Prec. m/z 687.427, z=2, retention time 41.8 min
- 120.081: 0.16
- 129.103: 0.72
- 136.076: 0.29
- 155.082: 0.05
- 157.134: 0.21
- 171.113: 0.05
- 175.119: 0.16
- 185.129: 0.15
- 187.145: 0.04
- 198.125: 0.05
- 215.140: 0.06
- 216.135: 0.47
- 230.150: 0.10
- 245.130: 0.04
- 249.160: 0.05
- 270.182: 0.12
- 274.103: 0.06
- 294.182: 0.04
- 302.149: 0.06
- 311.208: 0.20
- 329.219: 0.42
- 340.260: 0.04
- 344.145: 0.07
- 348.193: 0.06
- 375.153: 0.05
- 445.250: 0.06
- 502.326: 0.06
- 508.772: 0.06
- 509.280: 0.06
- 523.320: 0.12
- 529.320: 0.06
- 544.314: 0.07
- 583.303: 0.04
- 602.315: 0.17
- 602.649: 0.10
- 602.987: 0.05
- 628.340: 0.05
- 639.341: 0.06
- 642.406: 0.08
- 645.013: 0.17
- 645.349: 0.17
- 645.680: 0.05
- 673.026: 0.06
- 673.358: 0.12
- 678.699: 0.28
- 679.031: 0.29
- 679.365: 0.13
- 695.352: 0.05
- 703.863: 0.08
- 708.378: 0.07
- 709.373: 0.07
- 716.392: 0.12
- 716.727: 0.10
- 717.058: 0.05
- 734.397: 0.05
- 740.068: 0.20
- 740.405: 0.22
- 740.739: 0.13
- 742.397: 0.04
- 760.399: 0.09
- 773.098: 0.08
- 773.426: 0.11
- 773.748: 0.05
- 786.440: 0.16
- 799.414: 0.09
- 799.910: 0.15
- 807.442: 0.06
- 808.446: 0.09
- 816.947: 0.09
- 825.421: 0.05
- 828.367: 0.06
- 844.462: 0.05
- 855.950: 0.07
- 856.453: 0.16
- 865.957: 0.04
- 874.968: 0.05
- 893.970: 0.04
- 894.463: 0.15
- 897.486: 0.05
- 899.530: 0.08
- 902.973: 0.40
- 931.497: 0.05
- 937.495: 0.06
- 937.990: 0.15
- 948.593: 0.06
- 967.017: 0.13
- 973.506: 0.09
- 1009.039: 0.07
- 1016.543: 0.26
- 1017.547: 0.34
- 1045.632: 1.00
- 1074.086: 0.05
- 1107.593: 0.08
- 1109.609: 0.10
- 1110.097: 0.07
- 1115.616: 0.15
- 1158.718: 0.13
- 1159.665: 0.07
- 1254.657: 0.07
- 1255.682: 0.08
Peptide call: SKIPSFIVELLK - probable, 90%
PTMs: none
Formula: C66H112N14O17
Cleavages seen: 3 of 11
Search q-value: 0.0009
Organism: Methanococcus maripaludis
Measured neutral mass: 1372.839 Da
Stretches of unproven order: S1-K2, P4-V8, E9-K12
Matched peaks: y4 (502.326), y9 (1045.632), y9²⁺ (523.320), y10 (1158.718), b2 (216.135), b3 (329.219), y1-H2O (129.103), b2-H2O (198.125), b3-H2O (311.208), internal SFI (348.193), internal IPSF (445.250), internal PSFIV (544.314), internal PSFIVE (673.358), immonium F (120.081)

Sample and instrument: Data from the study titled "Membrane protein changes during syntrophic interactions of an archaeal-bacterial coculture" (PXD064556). Species in the dataset: Nitratidesulfovibrio vulgaris str. Hildenborough and Methanococcus maripaludis S2. The sample: treatment: monoculture; material: whole cells; medium: CCMA medium, anaerobic, 37 °C; time: stationary phase. The digest was prepared with trypsin. The instrument in this experiment was Orbitrap Exploris 480; ions were fragmented by HCD.